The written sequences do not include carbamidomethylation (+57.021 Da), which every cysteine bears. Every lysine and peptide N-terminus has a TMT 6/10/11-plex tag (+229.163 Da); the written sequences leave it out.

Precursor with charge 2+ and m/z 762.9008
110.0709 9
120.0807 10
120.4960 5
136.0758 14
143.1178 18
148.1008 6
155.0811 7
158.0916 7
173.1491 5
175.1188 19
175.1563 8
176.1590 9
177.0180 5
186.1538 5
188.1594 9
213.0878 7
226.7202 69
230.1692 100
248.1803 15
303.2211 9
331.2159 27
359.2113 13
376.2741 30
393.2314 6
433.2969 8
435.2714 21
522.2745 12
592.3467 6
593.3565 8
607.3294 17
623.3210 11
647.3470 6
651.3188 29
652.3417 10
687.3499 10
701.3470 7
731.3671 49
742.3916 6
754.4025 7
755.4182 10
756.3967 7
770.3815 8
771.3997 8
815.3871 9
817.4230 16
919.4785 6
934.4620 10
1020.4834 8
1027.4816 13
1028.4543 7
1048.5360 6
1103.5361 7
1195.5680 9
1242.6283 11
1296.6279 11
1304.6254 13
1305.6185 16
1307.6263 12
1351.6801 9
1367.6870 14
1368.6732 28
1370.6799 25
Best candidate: TFEYYSEK, 0.99
Modified residues: only the fixed ones
Elemental formula: C66[13C]8H107N11[15N]2O21
Calculated monoisotopic mass: 1523.7914 Da
Error: -2.8 ppm
Cleavages seen: 6 of 7
Precursor neutral mass: 1523.787 Da
Order taken from the database: F2-E3
Peaks accounted for: 120.0807 [imm(F)]; 136.0758 [imm(Y)]; 230.1692 [cleaved tag]; 303.2211 [a1]; 331.2159 [b1]; 376.2741 [y1]; 592.3467 [y3]; 607.3294 [b3]; 742.3916 [a4]; 755.4182 [y4]; 770.3815 [b4]; 1020.4834 [b6]

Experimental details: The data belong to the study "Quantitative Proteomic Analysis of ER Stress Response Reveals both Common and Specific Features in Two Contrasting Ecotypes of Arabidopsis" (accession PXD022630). The sample was sourced from Arabidopsis thaliana. Proteins were digested with trypsin. These are HCD spectra acquired on Q Exactive.